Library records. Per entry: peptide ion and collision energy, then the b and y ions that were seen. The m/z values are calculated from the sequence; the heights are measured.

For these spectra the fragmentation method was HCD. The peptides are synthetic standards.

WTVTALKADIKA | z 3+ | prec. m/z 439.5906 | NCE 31
218.150 (88.0) (y2)
288.134 (21.0) (b2)
323.200 (18.0) (y6++)
331.234 (100.0) (y3)
379.742 (18.0) (y7++)
415.261 (17.0) (y8++)
446.261 (17.0) (y4)
465.785 (74.0) (y9++)
515.319 (50.0) (y10++)
517.298 (63.0) (y5)
565.843 (57.0) (y11++)
645.393 (54.0) (y6)
758.477 (29.0) (y7)
800.466 (33.0) (b7)
829.514 (33.0) (y8)
930.562 (66.0) (y9)

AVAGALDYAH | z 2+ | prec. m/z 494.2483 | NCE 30
156.077 (35.0) (y1)
171.113 (87.0) (b2)
227.114 (25.0) (y2)
242.150 (13.0) (b3)
299.171 (6.0) (b4)
309.648 (3.0) (y5++)
345.166 (3.0) (y6++)
370.208 (3.0) (b5)
373.677 (1.0) (y7++)
390.177 (21.0) (y3)
409.196 (4.0) (y8++)
505.204 (31.0) (y4)
618.288 (28.0) (y5)
689.325 (13.0) (y6)
746.347 (48.0) (y7)
817.384 (100.0) (y8)

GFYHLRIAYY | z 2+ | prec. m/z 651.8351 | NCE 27
182.081 (24.0) (y1)
205.097 (9.0) (b2)
345.145 (41.0) (y2)
368.160 (4.0) (b3)
387.706 (18.0) (b6++)
416.182 (3.0) (y3)
444.248 (17.0) (b7++)
468.259 (64.0) (y7++)
479.767 (100.0) (b8++)
505.219 (19.0) (b4)
529.266 (3.0) (y4)
549.790 (49.0) (y8++)
561.298 (92.0) (b9++)
618.303 (12.0) (b5)
623.324 (6.0) (y9++)
685.367 (36.0) (y5)
774.405 (15.0) (b6)
798.451 (57.0) (y6)
887.489 (11.0) (b7)
935.510 (56.0) (y7)
958.526 (47.0) (b8)
1098.573 (22.0) (y8)
1121.589 (17.0) (b9)

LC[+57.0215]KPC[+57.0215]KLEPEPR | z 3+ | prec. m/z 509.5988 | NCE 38
175.119 (11.0) (y1)
249.637 (9.0) (y4++)
250.138 (1.0) (b4++)
272.172 (100.0) (y2)
274.122 (12.0) (b2)
394.201 (3.0) (b6++)
402.217 (3.0) (b3)
434.748 (2.0) (y7++)
498.267 (79.0) (y4)
499.270 (25.0) (b4)
514.763 (6.0) (y8++)
515.265 (4.0) (b8++)
563.290 (21.0) (y9++)
563.791 (12.0) (b9++)
627.310 (27.0) (y5)
628.312 (17.0) (b10++)
707.352 (4.0) (y11++)
740.394 (24.0) (y6)
787.395 (3.0) (b6)
868.489 (14.0) (y7)
1028.519 (7.0) (y8)
1029.522 (4.0) (b8)
1125.572 (19.0) (y9)
1126.575 (11.0) (b9)

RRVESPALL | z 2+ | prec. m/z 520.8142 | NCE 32
132.102 (13.9) (y1)
245.186 (23.6) (y2)
271.164 (15.3) (b4++)
313.210 (4.2) (b2)
314.680 (12.5) (b5++)
363.206 (8.3) (b6++)
398.725 (100.0) (b7++)
412.278 (4.2) (b3)
413.276 (11.1) (y4)
455.267 (87.5) (b8++)
500.308 (9.7) (y5)
541.320 (15.3) (b4)
628.353 (2.8) (b5)
796.442 (22.2) (b7)
884.520 (1.4) (y8)
909.526 (4.2) (b8)